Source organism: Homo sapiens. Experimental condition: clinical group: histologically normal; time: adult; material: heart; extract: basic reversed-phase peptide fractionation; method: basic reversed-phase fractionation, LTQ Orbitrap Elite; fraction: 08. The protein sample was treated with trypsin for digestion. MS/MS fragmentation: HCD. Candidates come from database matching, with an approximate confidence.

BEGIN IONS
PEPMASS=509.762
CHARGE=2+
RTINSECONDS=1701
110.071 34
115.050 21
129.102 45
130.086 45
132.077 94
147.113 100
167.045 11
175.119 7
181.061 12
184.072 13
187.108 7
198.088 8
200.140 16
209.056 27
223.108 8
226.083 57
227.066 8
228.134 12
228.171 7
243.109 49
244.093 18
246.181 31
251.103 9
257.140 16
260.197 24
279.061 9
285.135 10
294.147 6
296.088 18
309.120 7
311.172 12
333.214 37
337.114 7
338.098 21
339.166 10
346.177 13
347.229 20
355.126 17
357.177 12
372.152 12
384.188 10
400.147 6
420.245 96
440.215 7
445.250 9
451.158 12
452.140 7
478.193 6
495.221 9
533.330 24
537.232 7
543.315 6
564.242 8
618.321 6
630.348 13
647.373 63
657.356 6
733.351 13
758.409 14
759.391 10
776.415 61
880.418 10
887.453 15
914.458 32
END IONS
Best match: NQENISSVK
Probability correct: 0.70
Other candidates: NQQ(deam)NISSVK (prob. 0.20)
The fragments do not clearly separate these candidates.
Peak labels for the first candidate:
| m/z | ion |
|---|---|
| 129.102 | y1-H2O |
| 130.086 | y1-NH3 |
| 147.113 | y1 |
| 187.108 | SV internal |
| 200.140 | NI-CO internal |
| 226.083 | b2-NH3 |
| 228.134 | NI internal |
| 228.171 | y2-H2O |
| 243.109 | b2 |
| 244.093 | EN internal |
| 246.181 | y2 |
| 333.214 | y3 |
| 339.166 | ENI-H2O internal |
| 355.126 | b3-NH3 |
| 357.177 | ENI internal |
| 372.152 | b3 |
| 420.245 | y4 |
| 533.330 | y5 |
| 630.348 | y6-NH3 |
| 647.373 | y6 |
| 758.409 | y7-H2O |
| 759.391 | y7-NH3 |
| 776.415 | y7 |
| 887.453 | y8-NH3 |